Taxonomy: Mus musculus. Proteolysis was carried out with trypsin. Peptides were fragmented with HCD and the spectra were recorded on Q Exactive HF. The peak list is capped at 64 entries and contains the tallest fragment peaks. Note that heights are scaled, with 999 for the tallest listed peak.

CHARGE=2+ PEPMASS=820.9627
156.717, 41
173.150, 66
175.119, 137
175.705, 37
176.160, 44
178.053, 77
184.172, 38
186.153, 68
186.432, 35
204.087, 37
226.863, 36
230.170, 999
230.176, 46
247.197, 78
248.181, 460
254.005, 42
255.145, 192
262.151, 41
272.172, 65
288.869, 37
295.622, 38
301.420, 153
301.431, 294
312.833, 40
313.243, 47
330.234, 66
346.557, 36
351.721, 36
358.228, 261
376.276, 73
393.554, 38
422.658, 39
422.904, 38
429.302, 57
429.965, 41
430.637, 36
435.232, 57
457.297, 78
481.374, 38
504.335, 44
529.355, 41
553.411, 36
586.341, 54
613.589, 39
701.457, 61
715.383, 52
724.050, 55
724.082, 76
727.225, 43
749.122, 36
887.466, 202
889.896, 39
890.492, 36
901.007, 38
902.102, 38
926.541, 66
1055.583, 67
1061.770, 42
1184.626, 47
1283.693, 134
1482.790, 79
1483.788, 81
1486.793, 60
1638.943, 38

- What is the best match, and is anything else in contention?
  [TMT6plex]-QVEETAVAAAVAPR (0.99)

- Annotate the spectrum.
  175.119 = y1, 272.172 = y2, 926.541 = y10, 1055.583 = y11, 1184.626 = y12, 1283.693 = y13, 358.228 = b1, 457.297 = b2, 586.341 = b3, 715.383 = b4, 887.466 = b6, 255.145 = y2-NH3, 330.234 = a1, 429.302 = a2, 230.170 = intact tag